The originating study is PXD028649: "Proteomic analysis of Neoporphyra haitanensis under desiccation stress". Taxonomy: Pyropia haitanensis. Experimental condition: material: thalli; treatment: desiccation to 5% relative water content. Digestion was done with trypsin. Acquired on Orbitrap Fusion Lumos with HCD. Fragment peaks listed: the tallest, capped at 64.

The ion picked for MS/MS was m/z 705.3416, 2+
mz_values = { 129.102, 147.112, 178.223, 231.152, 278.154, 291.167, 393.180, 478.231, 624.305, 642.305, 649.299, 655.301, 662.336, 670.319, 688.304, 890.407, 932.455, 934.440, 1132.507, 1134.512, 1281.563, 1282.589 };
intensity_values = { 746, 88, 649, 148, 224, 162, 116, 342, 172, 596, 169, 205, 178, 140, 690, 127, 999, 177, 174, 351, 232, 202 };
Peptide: KFSDPSVQQDMK (99%)
Modified residues: none | Elemental formula: C60H96N16O21S | Share of listed intensity explained: 47% | Measured neutral mass: 1408.669 Da | Stretches of unproven order: S3-D4, P5-V7
Annotated peaks:
129.102	y(1)-H2O
147.112	y(1)
278.154	y(2)
393.180	y(3)
478.231	b(4)
649.299	y(5)
932.455	y(8)
1134.512	y(10)
1281.563	y(11)